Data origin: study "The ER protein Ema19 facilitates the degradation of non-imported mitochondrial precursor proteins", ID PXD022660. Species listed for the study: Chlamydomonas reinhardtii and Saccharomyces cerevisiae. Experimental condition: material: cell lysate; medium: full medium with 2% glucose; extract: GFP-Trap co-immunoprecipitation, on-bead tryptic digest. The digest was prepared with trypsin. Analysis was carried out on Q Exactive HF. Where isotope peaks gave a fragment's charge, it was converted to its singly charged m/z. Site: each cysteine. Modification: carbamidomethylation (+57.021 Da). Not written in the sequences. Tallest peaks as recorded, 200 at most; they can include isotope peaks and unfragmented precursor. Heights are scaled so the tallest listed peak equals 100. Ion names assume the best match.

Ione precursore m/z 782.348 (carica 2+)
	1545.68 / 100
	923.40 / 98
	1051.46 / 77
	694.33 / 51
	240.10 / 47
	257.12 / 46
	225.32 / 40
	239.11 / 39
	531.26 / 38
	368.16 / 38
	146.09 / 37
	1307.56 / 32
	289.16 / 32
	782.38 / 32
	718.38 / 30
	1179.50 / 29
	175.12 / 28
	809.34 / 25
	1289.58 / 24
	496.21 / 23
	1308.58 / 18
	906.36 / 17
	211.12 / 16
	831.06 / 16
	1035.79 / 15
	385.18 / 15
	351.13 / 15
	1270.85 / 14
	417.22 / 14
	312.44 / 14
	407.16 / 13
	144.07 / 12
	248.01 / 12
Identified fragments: 175.12 y1 +R; 289.16 y2 +N; 417.22 y3 +Q; 531.26 y4 +N; 694.33 y5 +Y; 809.34 y6 +D; 923.40 y7 +N; 1051.46 y8 +Q; 1179.50 y9 +Q; 1307.56 y10 +Q; 257.12 b2 +QQ; 385.18 b3 +Q; 906.36 y7-NH3; 1289.58 y10-H2O; 239.11 b2-H2O; 240.10 b2-NH3; 368.16 b3-NH3; 496.21 b4-NH3
Peptide: QQQQQNDYNQNR
ID confidence: 0.99
Formula: C61H94N24O25; Theoretical neutral mass: 1562.6822 Da; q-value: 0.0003; Taxon: Saccharomyces cerevisiae; Precursor neutral mass: 1562.681 Da; Stretches of unproven order: none